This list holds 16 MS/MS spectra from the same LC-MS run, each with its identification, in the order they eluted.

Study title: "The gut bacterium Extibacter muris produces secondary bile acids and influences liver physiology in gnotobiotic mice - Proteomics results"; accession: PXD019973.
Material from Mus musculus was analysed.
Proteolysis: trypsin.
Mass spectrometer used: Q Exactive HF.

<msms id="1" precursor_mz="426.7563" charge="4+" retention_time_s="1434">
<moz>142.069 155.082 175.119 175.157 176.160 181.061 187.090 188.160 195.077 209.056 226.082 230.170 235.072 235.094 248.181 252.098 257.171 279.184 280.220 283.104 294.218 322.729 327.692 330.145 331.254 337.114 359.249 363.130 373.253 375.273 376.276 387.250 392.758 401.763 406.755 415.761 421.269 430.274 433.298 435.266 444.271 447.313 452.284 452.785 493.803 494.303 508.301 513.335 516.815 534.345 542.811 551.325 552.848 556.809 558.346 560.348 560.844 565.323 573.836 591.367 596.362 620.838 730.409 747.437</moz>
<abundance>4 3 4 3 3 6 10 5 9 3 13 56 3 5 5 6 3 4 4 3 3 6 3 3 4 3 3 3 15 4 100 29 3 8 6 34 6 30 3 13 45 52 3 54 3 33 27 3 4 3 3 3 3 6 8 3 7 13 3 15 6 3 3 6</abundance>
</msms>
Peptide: [+229.1629]-K[+229.1629]GEGGQNQAK[+229.1629]
ID confidence: 99%
Matched peaks:
230.170 → tag ion
294.218 → b1^2+
322.729 → b2^2+
359.249 → y1-NH3
376.276 → y1
387.250 → b3^2+
406.755 → b4-H2O^2+
415.761 → b4^2+
435.266 → b5-H2O^2+
444.271 → b5^2+
447.313 → y2
508.301 → b6^2+
556.809 → b7-NH3^2+
558.346 → y3-NH3
565.323 → b7^2+
620.838 → b8-NH3^2+

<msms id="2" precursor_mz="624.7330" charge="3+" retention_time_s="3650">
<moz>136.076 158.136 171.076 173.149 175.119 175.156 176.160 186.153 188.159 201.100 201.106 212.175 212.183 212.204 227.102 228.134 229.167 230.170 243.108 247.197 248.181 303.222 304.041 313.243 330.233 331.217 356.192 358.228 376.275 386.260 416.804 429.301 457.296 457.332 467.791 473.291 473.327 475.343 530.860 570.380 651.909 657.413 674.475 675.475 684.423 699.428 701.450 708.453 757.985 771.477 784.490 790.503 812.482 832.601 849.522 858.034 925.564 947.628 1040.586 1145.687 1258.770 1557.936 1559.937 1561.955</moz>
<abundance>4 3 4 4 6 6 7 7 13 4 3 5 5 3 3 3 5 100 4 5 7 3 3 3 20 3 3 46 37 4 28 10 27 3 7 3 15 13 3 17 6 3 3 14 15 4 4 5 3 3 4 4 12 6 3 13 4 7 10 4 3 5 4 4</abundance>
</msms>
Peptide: [+229.1629]-QVLNQIDK[+229.1629]VK[+229.1629]
ID confidence: 99%
Matched peaks:
228.134 → internal LN
230.170 → tag ion
243.108 → internal NQ
330.233 → a1
356.192 → internal LNQ
358.228 → b1
376.275 → y1
416.804 → y3^2+
429.301 → a2
457.296 → b2
457.332 → y2-H2O
473.291 → internal DK[+229.1629]
475.343 → y2
530.860 → y5^2+
570.380 → b3
651.909 → y7^2+
684.423 → b4
699.428 → b8^2+
708.453 → y8^2+
757.985 → y9^2+
784.490 → a5
812.482 → b5
832.601 → y3
925.564 → b6
947.628 → y4
1040.586 → b7

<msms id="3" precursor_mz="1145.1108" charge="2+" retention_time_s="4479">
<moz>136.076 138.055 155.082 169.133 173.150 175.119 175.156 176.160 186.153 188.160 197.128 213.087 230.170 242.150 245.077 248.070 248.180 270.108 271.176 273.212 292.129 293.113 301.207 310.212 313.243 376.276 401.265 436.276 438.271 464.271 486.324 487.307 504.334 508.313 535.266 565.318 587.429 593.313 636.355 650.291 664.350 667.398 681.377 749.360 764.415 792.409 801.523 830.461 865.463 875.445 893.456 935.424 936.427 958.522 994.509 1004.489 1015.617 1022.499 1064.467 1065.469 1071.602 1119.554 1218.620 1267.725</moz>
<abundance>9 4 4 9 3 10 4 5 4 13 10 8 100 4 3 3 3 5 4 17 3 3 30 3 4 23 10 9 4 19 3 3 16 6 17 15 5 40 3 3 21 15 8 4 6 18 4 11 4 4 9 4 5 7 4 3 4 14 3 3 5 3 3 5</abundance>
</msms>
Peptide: [+229.1629]-AYEAQTEPVLQYYQK[+229.1629]
ID confidence: 99%
Matched peaks:
136.076 → immonium Y
169.133 → internal PV-CO
197.128 → internal PV
230.170 → tag ion
242.150 → internal LQ
273.212 → a1
292.129 → internal QY
293.113 → internal YE
301.207 → b1
310.212 → internal PVL
376.276 → y1
436.276 → a2
438.271 → internal PVLQ
464.271 → b2
486.324 → y2-H2O
487.307 → y2-NH3
504.334 → y2
565.318 → a3
593.313 → b3
636.355 → a4
664.350 → b4
667.398 → y3
764.415 → a5
792.409 → b5
830.461 → y4
865.463 → a6
875.445 → b6-H2O
893.456 → b6
958.522 → y5
994.509 → a7
1004.489 → b7-H2O
1022.499 → b7
1071.602 → y6
1119.554 → b8
1218.620 → b9
1267.725 → y8

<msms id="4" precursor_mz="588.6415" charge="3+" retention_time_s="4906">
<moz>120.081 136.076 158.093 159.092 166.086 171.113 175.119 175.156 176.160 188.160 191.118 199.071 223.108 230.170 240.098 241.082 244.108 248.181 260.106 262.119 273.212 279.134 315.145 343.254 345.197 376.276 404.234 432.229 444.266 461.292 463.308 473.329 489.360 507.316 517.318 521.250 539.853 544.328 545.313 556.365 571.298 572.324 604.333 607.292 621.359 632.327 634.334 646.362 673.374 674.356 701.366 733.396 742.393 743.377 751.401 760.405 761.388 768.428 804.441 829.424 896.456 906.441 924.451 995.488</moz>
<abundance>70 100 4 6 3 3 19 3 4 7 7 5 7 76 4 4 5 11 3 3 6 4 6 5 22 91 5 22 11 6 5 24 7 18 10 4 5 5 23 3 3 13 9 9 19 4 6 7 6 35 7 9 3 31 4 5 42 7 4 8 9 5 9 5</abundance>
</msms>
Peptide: [+229.1629]-DVQEQMAVLMQSR
ID confidence: 90%
Matched peaks:
158.093 → y1-NH3
175.119 → y1
230.170 → tag ion
345.197 → b1
444.266 → b2
521.250 → y4
544.328 → a3
572.324 → b3
634.334 → y5
673.374 → a4
701.366 → b4
733.396 → y6
804.441 → y7
829.424 → b5

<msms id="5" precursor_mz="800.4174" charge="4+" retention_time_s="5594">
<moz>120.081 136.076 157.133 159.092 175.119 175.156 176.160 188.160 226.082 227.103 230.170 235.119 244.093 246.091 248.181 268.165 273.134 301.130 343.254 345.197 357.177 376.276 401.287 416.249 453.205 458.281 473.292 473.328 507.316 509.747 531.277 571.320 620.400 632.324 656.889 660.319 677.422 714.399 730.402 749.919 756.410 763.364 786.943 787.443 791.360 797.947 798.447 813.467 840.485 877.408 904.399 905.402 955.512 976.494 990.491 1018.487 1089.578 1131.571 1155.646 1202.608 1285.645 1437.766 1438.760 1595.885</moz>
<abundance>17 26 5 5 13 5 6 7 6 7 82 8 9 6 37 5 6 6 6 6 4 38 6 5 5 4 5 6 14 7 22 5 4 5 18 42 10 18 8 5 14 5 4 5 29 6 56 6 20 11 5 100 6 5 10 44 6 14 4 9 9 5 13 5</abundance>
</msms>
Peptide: [+229.1629]-WDEMNILATYHPADK[+229.1629]DYGLMK[+229.1629]
ID confidence: 99%
Matched peaks:
136.076 → immonium Y
159.092 → immonium W
230.170 → tag ion
235.119 → internal HP
246.091 → internal MN
273.134 → internal YH-CO
301.130 → internal YH
376.276 → y1
416.249 → b1
473.292 → internal DK[+229.1629]
507.316 → y2
531.277 → b2
620.400 → y3
632.324 → a3
656.889 → y7^2+
660.319 → b3
677.422 → y4
714.399 → y8^2+
749.919 → y9^2+
756.410 → internal PADK[+229.1629]D
763.364 → a4
791.360 → b4
798.447 → y10^2+
840.485 → y5
877.408 → a5
905.402 → b5
955.512 → y6
990.491 → a6
1018.487 → b6
1131.571 → b7
1202.608 → b8
1285.645 → b9-H2O
1595.885 → y10

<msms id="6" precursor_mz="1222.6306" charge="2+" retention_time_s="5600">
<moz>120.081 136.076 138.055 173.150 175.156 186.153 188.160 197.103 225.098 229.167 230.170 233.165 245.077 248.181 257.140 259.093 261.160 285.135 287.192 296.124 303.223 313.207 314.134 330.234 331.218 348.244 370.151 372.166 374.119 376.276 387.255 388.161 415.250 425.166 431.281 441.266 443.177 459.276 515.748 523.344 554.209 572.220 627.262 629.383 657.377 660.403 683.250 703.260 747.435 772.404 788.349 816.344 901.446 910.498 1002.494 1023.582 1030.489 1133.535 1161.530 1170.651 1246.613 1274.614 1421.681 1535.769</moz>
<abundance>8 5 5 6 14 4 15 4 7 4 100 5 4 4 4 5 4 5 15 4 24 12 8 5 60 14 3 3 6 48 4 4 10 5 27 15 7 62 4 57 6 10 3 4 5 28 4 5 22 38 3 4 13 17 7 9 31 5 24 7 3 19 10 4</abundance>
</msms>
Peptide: [+229.1629]-TQPTDEEMLFIYSHFK[+229.1629]
ID confidence: 99%
Matched peaks:
120.081 → immonium F
136.076 → immonium Y
197.103 → internal SH-CO
225.098 → internal SH
230.170 → tag ion
233.165 → internal LF-CO
245.077 → internal DE
257.140 → internal HF-CO
259.093 → internal EE
261.160 → internal LF
285.135 → internal HF
296.124 → internal PTD-H2O
303.223 → a1
314.134 → internal PTD
331.218 → b1
370.151 → internal YSH-H2O
372.166 → internal SHF
374.119 → internal DEE
376.276 → y1
388.161 → internal YSH
431.281 → a2
441.266 → b2-H2O
443.177 → internal PTDE
459.276 → b2
523.344 → y2
572.220 → internal PTDEE
629.383 → a4
657.377 → b4
660.403 → y3
703.260 → internal PTDEEM
747.435 → y4
772.404 → b5
901.446 → b6
910.498 → y5
1002.494 → a7
1023.582 → y6
1030.489 → b7
1133.535 → a8
1161.530 → b8
1170.651 → y7
1246.613 → a9
1274.614 → b9
1421.681 → b10

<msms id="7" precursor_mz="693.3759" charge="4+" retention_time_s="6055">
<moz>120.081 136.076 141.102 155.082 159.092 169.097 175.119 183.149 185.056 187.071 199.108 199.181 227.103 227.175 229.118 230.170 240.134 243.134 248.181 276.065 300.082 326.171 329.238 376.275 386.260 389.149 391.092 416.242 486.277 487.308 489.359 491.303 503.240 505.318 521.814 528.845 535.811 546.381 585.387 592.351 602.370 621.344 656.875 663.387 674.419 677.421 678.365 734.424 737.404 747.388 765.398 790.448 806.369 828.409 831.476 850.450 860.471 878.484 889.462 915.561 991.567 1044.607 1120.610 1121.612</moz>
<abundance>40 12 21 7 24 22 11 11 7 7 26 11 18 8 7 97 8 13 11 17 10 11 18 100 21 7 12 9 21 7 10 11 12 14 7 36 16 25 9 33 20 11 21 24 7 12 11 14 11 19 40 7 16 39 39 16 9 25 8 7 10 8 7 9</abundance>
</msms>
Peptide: [+229.1629]-FSIASDYRLEEDVLPEMGIK[+229.1629]
ID confidence: 90%
Matched peaks:
120.081 → immonium F
136.076 → immonium Y
230.170 → tag ion
376.275 → y1
489.359 → y2
546.381 → y3
677.421 → y4
828.409 → b12^2+
850.450 → b6

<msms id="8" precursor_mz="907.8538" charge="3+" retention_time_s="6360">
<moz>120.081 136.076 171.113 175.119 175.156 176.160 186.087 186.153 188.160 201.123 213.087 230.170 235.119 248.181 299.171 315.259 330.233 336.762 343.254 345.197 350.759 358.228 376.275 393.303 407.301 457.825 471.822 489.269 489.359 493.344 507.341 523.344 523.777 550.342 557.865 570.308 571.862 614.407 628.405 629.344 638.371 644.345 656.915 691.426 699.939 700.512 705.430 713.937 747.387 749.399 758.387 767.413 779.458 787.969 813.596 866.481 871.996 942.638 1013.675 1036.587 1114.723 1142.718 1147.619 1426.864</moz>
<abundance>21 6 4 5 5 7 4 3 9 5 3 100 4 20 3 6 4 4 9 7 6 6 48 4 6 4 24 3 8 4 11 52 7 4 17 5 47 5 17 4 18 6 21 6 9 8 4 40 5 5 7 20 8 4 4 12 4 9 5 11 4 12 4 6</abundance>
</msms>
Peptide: [+229.1629]-LK[+229.1629]LEAELGNMQGLVEDFK[+229.1629]
ID confidence: 99%
Matched peaks:
120.081 → immonium F
171.113 → internal LG
186.087 → internal QG
230.170 → tag ion
299.171 → internal QGL
315.259 → a1
343.254 → b1
350.759 → b2^2+
376.275 → y1
407.301 → b3^2+
471.822 → b4^2+
507.341 → b5^2+
523.344 → y2
571.862 → b6^2+
628.405 → b7^2+
638.371 → y3
656.915 → b8^2+
700.512 → b2
705.430 → b9-NH3^2+
713.937 → b9^2+
749.399 → y4-H2O
767.413 → y4
779.458 → b10^2+
813.596 → b3
866.481 → y5
871.996 → b12^2+
942.638 → b4
1013.675 → b5
1036.587 → y7
1114.723 → a6
1142.718 → b6
1147.619 → y8-NH3
1426.864 → b9

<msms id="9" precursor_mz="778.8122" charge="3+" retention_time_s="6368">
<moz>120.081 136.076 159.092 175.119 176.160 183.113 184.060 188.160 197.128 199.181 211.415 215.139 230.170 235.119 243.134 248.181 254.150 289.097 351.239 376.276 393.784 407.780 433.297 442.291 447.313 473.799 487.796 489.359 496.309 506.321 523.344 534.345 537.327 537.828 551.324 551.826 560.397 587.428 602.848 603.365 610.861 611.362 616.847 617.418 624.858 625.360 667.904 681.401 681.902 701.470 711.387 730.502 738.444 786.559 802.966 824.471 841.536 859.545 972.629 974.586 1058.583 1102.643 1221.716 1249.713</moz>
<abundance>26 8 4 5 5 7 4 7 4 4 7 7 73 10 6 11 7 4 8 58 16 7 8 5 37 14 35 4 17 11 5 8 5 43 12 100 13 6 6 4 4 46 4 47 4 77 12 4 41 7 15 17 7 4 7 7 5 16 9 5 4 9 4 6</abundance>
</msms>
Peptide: [+229.1629]-K[+229.1629]NIC[+57.0215]QFLIEIGLAK[+229.1629]
ID confidence: 99%
Matched peaks:
120.081 → immonium F
215.139 → internal IE-CO
230.170 → tag ion
243.134 → internal IE
289.097 → internal C[+57.0215]Q
351.239 → b2^2+
376.276 → y1
407.780 → b3^2+
447.313 → y2
487.796 → b4^2+
551.826 → b5^2+
560.397 → y3
587.428 → b1
616.847 → b6-NH3^2+
617.418 → y4
625.360 → b6^2+
681.902 → b7^2+
701.470 → b2
730.502 → y5
738.444 → b8^2+
786.559 → a3
802.966 → b9^2+
841.536 → y6-H2O
859.545 → y6
972.629 → y7
974.586 → b4
1102.643 → b5
1221.716 → a6
1249.713 → b6

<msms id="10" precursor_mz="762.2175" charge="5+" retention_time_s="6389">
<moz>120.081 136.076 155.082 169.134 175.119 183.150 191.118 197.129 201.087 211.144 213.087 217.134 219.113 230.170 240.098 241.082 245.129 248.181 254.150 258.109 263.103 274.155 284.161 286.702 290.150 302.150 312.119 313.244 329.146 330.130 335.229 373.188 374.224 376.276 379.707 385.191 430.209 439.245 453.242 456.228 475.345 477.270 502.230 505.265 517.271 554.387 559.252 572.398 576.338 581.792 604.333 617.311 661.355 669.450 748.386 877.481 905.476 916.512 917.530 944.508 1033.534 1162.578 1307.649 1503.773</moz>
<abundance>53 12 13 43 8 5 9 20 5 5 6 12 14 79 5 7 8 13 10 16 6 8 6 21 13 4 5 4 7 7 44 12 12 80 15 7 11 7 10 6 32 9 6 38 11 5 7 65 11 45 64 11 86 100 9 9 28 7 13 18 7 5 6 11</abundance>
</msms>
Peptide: [+229.1629]-GSMVGPFQEAAFALPVSGMDK[+229.1629]PVFTDPPVK[+229.1629]
ID confidence: 90%
Matched peaks:
120.081 → immonium F
155.082 → internal GP
169.134 → internal PV-CO
183.150 → internal LP-CO
191.118 → internal AF-CO
197.129 → internal PV
201.087 → internal EA
211.144 → internal LP
213.087 → internal DP
217.134 → internal PF-CO
219.113 → internal AF
230.170 → tag ion
240.098 → internal QE-H2O
245.129 → internal PF
254.150 → internal VGP
258.109 → internal QE
284.161 → internal PVS
286.702 → y3^2+
290.150 → internal AAF
302.150 → internal GPF
329.146 → internal QEA
335.229 → y4^2+
373.188 → internal PFQ
374.224 → b2
376.276 → y1
385.191 → internal MVGP
430.209 → internal GPFQ
475.345 → y2
477.270 → a3
502.230 → internal PFQE
505.265 → b3
554.387 → y3-H2O
572.398 → y3
576.338 → a4
604.333 → b4
661.355 → b5
669.450 → y4
877.481 → a7
905.476 → b7
1033.534 → b8
1162.578 → b9
1503.773 → b25-NH3^2+

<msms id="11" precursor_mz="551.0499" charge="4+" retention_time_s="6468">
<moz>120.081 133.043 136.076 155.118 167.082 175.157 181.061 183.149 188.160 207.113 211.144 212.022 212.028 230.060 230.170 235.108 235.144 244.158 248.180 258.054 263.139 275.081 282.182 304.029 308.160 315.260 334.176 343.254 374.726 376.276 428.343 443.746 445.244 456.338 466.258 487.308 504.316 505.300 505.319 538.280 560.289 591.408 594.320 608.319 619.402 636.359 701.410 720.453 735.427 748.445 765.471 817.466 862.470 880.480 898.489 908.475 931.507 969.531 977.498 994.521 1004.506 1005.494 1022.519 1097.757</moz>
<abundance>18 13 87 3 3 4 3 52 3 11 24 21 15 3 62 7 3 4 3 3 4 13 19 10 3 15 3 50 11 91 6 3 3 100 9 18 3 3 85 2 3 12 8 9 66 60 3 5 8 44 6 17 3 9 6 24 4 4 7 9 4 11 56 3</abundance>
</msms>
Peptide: [+229.1629]-LLYEC[+57.0215]NPIAYVMEK[+229.1629]
ID confidence: 99%
Matched peaks:
133.043 → immonium C(cam)
136.076 → immonium Y
183.149 → internal PI-CO
207.113 → internal AY-CO
211.144 → internal PI
230.170 → tag ion
235.108 → internal AY
235.144 → internal YV-CO
244.158 → y2-H2O^2+
263.139 → internal YV
275.081 → internal C[+57.0215]N
282.182 → internal PIA
315.260 → a1
334.176 → internal AYV
343.254 → b1
376.276 → y1
428.343 → a2
445.244 → internal PIAY
456.338 → b2
487.308 → y2-H2O
505.319 → y2
591.408 → a3
619.402 → b3
636.359 → y3
720.453 → a4
735.427 → y4
748.445 → b4
880.480 → y5-H2O
898.489 → y5
908.475 → b5
969.531 → y6
994.521 → a6
1004.506 → b6-H2O
1005.494 → b6-NH3
1022.519 → b6

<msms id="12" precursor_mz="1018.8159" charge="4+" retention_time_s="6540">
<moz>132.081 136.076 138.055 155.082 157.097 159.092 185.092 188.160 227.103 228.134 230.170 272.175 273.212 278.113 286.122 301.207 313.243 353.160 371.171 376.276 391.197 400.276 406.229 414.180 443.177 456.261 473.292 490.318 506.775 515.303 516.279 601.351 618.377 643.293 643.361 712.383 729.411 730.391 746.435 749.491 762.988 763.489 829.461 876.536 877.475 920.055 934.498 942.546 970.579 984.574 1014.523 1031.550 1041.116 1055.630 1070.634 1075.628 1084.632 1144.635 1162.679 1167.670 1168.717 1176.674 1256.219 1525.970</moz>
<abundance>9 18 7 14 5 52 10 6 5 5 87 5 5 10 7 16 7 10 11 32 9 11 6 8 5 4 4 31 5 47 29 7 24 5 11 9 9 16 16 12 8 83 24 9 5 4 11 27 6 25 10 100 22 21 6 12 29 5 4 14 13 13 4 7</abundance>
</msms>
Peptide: [+229.1629]-AVDQSVLLLK[+229.1629]PESELSPSWIYNLPGMQQNK[+229.1629]
ID confidence: 99%
Matched peaks:
136.076 → immonium Y
155.082 → internal PG
157.097 → internal SP-CO
159.092 → immonium W
185.092 → internal SP
227.103 → internal PE
228.134 → internal NL
230.170 → tag ion
273.212 → a1
278.113 → internal YN
286.122 → internal PGM
301.207 → b1
353.160 → internal PSW-H2O
371.171 → internal PSW
376.276 → y1
391.197 → internal IYN
400.276 → b2
414.180 → internal PGMQ
443.177 → internal PESE
473.292 → y2-NH3
490.318 → y2
515.303 → b3
516.279 → y7^2+
601.351 → y3-NH3
618.377 → y3
643.293 → internal PESELS
643.361 → b4
712.383 → b5-H2O
729.411 → y4-NH3
730.391 → b5
746.435 → y4
763.489 → b10^2+
829.461 → b6
876.536 → b12^2+
877.475 → y5
920.055 → b13^2+
934.498 → y6
942.546 → b7
984.574 → b14^2+
1014.523 → y7-NH3
1031.550 → y7
1041.116 → b15^2+
1055.630 → b8
1075.628 → b16-H2O^2+
1084.632 → b16^2+
1144.635 → y8
1167.670 → b18-H2O^2+
1168.717 → b9
1176.674 → b18^2+
1525.970 → b10

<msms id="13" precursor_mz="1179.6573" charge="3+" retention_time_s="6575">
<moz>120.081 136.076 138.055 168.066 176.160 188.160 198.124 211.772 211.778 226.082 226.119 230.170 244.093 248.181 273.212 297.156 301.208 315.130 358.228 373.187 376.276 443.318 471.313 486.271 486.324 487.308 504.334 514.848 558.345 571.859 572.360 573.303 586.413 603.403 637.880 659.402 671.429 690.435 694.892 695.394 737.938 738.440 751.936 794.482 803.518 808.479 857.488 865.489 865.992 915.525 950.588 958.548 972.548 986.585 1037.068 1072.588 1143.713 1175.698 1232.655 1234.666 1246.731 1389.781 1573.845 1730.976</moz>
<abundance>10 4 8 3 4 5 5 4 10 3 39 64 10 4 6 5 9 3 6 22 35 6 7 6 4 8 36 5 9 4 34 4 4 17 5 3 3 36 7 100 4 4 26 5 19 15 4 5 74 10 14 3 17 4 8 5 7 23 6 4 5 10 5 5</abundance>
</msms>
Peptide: [+229.1629]-AGLSLK[+229.1629]DMDLIDVNEAFAPQFLSVQK[+229.1629]
ID confidence: 99%
Matched peaks:
120.081 → immonium F
198.124 → internal PQ-CO
226.082 → internal NE-H2O
226.119 → internal PQ
230.170 → tag ion
244.093 → internal NE
273.212 → a1
297.156 → internal APQ
301.208 → b1
315.130 → internal NEA
358.228 → b2
373.187 → internal PQF
376.276 → y1
443.318 → a3
471.313 → b3
486.271 → internal PQFL
486.324 → y2-H2O
487.308 → y2-NH3
504.334 → y2
514.848 → b6^2+
558.345 → b4
572.360 → b7^2+
573.303 → internal PQFLS
603.403 → y3
637.880 → b8^2+
671.429 → b5
690.435 → y4
695.394 → b9^2+
751.936 → b10^2+
803.518 → y5
808.479 → b11^2+
865.992 → b12^2+
915.525 → b13^2+
950.588 → y6
972.548 → b14^2+
1037.068 → b15^2+
1072.588 → b16^2+
1143.713 → b7
1175.698 → y8
1246.731 → y9
1389.781 → b9
1730.976 → b12

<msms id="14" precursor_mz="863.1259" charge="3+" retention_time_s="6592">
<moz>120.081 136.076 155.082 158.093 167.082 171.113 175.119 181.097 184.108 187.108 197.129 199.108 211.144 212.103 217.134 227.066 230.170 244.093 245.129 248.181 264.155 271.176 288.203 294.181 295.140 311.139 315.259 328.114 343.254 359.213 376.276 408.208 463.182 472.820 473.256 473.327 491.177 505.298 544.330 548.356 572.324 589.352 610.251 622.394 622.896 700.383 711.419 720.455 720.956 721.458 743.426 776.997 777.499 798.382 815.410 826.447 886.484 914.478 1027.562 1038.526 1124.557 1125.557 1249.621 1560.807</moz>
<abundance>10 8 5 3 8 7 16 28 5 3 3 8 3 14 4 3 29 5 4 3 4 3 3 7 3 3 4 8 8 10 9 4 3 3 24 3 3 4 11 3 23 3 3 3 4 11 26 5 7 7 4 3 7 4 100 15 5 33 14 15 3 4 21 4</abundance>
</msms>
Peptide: [+229.1629]-ENVQDVLPTLPNPDDYFLLR
ID confidence: 99%
Matched peaks:
120.081 → immonium F
136.076 → immonium Y
158.093 → y1-NH3
171.113 → internal PT-CO
175.119 → y1
181.097 → internal PT-H2O
184.108 → internal PN-CO
199.108 → internal PT
211.144 → internal LP
212.103 → internal PN
230.170 → tag ion
244.093 → internal QD
271.176 → y2-NH3
288.203 → y2
311.139 → internal YF
328.114 → internal PDD
359.213 → b1
473.256 → b2
491.177 → internal PDDY
544.330 → a3
548.356 → y4
572.324 → b3
700.383 → b4
711.419 → y5
798.382 → b5-NH3
815.410 → b5
826.447 → y6
886.484 → a6
914.478 → b6
1027.562 → b7
1038.526 → y8
1249.621 → y10
1560.807 → y13

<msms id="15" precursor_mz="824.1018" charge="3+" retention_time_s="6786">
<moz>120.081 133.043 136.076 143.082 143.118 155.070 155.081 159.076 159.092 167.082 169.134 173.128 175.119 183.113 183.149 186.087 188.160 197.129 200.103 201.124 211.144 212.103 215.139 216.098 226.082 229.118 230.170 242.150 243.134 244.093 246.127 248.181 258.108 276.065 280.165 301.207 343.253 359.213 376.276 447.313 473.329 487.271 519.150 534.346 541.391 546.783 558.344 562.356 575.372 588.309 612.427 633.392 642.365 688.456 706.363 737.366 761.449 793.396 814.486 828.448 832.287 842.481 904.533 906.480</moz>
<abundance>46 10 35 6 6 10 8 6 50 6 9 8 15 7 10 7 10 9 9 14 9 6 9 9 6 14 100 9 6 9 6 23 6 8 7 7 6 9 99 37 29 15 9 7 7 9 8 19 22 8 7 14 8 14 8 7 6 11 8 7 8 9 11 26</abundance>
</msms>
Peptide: [+229.1629]-TM[+15.9949]LDSLWAAAQEFQAWK[+229.1629]
ID confidence: 90%
Matched peaks:
120.081 → immonium F
159.092 → immonium W
230.170 → tag ion
376.276 → y1
562.356 → y2
633.392 → y3
642.365 → b4-CH4SO
706.363 → b4
761.449 → y4
793.396 → b5
842.481 → b6-CH4SO
906.480 → b6

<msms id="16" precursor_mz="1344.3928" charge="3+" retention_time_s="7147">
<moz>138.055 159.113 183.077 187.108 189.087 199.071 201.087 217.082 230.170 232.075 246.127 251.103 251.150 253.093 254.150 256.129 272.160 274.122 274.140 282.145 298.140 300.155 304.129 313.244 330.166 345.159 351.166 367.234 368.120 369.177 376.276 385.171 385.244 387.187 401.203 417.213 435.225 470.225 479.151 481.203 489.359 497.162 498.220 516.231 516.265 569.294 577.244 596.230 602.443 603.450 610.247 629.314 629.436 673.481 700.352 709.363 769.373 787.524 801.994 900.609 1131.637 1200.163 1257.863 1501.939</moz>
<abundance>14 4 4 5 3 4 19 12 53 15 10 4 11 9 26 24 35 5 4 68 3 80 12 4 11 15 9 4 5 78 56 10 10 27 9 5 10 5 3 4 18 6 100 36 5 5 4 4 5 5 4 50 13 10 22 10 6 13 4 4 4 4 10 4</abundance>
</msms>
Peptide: [+42.0106]-ASVSELAC[+57.0215]IYSALILHDDEVTVTEDK[+229.1629]INALIK[+229.1629]
ID confidence: 90%
Matched peaks:
159.113 → internal SV-CO
183.077 → b2-H2O
187.108 → internal SV
189.087 → internal SE-CO
199.071 → internal SE-H2O
201.087 → b2
217.082 → internal SE
230.170 → tag ion
232.075 → internal AC[+57.0215]
246.127 → internal C[+57.0215]I-CO
251.103 → internal YS
251.150 → internal LH
253.093 → internal HD
256.129 → internal SVS-H2O
272.160 → a3
274.122 → internal C[+57.0215]I
274.140 → internal SVS
282.145 → b3-H2O
300.155 → b3
330.166 → internal SEL
345.159 → internal LAC[+57.0215]
368.120 → internal HDD
369.177 → b4-H2O
376.276 → y1
385.244 → internal SALI
387.187 → b4
401.203 → internal SELA
435.225 → internal IYSA
481.203 → internal LHDD
489.359 → y2
497.162 → internal HDDE
498.220 → b5-H2O
516.231 → b5
602.443 → y3
629.314 → b6
629.436 → y7^2+
673.481 → y4
700.352 → b7
787.524 → y5
801.994 → y10^2+
900.609 → y6
1257.863 → y7
1501.939 → y9